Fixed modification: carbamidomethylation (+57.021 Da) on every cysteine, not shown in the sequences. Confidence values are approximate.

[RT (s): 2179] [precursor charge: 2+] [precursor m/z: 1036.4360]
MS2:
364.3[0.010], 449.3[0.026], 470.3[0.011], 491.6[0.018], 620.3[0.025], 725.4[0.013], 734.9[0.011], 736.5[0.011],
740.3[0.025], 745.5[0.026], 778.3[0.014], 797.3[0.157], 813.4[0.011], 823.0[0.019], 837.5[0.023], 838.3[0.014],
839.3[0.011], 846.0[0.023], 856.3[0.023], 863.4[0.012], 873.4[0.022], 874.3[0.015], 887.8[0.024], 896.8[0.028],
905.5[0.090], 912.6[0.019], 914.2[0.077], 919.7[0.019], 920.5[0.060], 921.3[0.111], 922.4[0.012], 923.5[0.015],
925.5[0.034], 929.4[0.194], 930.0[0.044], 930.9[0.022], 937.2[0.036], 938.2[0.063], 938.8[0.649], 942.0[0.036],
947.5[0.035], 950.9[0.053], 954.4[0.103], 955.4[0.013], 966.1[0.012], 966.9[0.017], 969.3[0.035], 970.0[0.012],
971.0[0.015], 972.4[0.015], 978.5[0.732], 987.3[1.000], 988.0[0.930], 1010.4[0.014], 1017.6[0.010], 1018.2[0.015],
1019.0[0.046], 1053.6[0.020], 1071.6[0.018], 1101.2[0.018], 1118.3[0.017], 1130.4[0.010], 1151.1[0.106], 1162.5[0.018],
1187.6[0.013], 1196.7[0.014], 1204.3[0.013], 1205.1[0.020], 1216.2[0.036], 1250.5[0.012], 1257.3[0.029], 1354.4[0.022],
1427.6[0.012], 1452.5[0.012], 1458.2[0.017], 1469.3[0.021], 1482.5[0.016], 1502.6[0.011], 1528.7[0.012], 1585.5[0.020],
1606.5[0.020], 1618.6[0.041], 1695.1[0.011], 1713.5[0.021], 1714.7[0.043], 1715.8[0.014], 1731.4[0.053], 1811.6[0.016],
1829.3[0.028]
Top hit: TFDQKDSVS[Phospho]QSS[Phospho]DQVLK
Estimated probability: 0.55
Other possibilities: TFDQKDSVS[Phospho]QS[Phospho]SDQVLK, probability 0.30; TFDQKDSVSQS[Phospho]S[Phospho]DQVLK, probability 0.10
Positional isomers that this scan does not fully resolve.
Protein: Telomere repeats-binding bouquet formation protein 1 (Terb1, Q8C0V1); Precursor neutral mass: 2070.857 Da
What each peak is (best match): y7+ = 856.3, b16-H3PO4++ = 914.2, b8+ = 921.3, b8+ M+1 = 922.4, b16-H2O++ = 954.4, prec-H3PO4++ = 987.3, b10-H3PO4+ = 1118.3, y9+ = 1151.1, b11-H3PO4+ = 1205.1, b10+ = 1216.2, y12-H3PO4+ = 1354.4, y13-H3PO4+ = 1482.5, b14+ = 1713.5, b15-H3PO4+ = 1714.7, b15-H3PO4+ M+1 = 1715.8

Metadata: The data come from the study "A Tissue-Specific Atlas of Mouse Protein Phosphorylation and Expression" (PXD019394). The biological material was derived from Mus musculus. Digestion was done with trypsin. Spectra were acquired by CID fragmentation; the instrument was LTQ Orbitrap. Low-resolution MS/MS; allow 0.5 m/z on fragment masses.